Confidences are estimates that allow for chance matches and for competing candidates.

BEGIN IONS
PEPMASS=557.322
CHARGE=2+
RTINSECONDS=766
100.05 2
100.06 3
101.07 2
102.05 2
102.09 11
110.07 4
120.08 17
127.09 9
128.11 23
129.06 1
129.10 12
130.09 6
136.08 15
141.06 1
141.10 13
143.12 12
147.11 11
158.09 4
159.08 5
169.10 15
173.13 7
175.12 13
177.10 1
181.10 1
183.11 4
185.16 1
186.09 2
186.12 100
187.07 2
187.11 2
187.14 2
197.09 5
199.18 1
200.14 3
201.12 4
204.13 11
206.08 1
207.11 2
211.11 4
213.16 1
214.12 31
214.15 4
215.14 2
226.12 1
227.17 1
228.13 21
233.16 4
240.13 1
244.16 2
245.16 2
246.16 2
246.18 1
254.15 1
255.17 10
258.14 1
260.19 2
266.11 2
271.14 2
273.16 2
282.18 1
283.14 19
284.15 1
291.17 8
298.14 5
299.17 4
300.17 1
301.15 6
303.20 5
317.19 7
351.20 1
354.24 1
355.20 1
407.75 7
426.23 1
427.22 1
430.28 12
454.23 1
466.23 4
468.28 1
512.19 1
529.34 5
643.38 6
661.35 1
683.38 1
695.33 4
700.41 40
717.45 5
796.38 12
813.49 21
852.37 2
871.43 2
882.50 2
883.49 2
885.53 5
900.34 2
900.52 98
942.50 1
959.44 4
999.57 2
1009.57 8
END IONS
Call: NVSLGNVIAAR, 99%
Monoisotopic mass: 1112.6302 Da
Intensity explained: 56%
Cleavages seen: 9 of 10
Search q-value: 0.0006
Protein's organism: Dictyostelium discoideum
Order taken from the database: N1-V2
Assignments: 158.09 is y1-NH3+; 169.10 is internal VS-H2O; 173.13 is internal SL-CO; 175.12 is y1+; 183.11 is internal SL-H2O; 185.16 is internal VI-CO; 186.12 is a2+; 187.11 is internal VS; 197.09 is b2-NH3+; 201.12 is internal SL; 213.16 is internal VI; 214.12 is b2+; 240.13 is internal SLG-H2O; 246.16 is y2+; 258.14 is internal SLG; 271.14 is internal GNV; 273.16 is a3+; 283.14 is b3-H2O+; 300.17 is y3-NH3+; 301.15 is b3+; 317.19 is y3+; 430.28 is y4+; 454.23 is b5-NH3+; 529.34 is y5+; 643.38 is y6+; 683.38 is y7-NH3+; 700.41 is y7+; 813.49 is y8+; 883.49 is y9-NH3+; 900.52 is y9+

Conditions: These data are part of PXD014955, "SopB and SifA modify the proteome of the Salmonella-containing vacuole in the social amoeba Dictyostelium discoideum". Species listed for the study: Dictyostelium discoideum and Salmonella enterica subsp. enterica serovar Typhimurium str. 14028S. Conditions of this sample: fraction: gel slice 4. Enzymatic digestion was performed using trypsin. Measured on Q Exactive (HCD).